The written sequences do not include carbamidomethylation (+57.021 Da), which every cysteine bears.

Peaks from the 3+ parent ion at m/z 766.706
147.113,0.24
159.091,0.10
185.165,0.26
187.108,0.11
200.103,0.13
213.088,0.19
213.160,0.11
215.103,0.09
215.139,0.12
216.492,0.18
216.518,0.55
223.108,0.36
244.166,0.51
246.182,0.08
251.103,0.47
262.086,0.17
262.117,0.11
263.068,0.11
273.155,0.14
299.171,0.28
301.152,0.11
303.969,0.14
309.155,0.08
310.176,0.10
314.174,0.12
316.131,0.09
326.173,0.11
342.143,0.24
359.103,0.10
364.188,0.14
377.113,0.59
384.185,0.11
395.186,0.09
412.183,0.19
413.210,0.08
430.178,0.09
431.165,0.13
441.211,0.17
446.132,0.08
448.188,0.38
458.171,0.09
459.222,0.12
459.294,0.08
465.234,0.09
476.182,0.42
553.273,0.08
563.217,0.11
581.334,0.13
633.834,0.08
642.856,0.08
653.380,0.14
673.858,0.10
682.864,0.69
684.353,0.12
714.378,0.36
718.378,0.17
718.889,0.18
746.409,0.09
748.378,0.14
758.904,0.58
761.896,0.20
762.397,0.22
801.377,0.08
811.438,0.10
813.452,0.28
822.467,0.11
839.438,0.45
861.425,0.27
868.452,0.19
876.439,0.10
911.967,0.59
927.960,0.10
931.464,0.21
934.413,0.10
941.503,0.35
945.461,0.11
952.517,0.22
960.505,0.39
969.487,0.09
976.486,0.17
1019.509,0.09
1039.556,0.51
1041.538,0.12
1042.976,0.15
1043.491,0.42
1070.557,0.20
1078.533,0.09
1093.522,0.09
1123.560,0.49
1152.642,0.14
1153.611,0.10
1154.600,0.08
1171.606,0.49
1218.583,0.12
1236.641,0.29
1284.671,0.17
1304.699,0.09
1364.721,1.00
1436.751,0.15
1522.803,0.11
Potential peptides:
- GGM(+15.99)DVSGGVSAPDISLGEGHVNVK 99%
Monoisotopic mass: 2297.0958 Da
Intensity explained: 37%
Cleavages seen: 16 of 23
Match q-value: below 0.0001
Residues whose order the peaks leave open: G1-M3, P12-D13, G17-E18, G19-H20, V21-N22
Peak identities: y(1) = 147.113; y(2) = 246.182; b(3) = 262.086; int VSGG = 301.152; int PDI = 326.173; b(4)-H2O = 359.103; b(4) = 377.113; b(5)-CH4SO = 412.183; a(5) = 448.188; b(5)-H2O = 458.171; y(4) = 459.294; b(5) = 476.182; b(6) = 563.217; y(6) = 653.380; y(13)-H2O^2+ = 673.858; y(13)^2+ = 682.864; y(14)^2+ = 718.378; y(15)^2+ = 761.896; y(15)^2+ 13C = 762.397; y(16)^2+ = 811.438; y(8) = 839.438; y(18)^2+ = 868.452; y(19)^2+ = 911.967; y(9) = 952.517; y(10) = 1039.556; y(11) = 1152.642; y(13) = 1364.721; y(15) = 1522.803

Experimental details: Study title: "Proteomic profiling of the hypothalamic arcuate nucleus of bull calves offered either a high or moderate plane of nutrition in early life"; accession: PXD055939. The sample material stems from Bos taurus. Recorded for this sample: material: hypothalamic arcuate nucleus. The proteins had been digested by trypsin. Data were collected with HCD fragmentation on Q Exactive HF.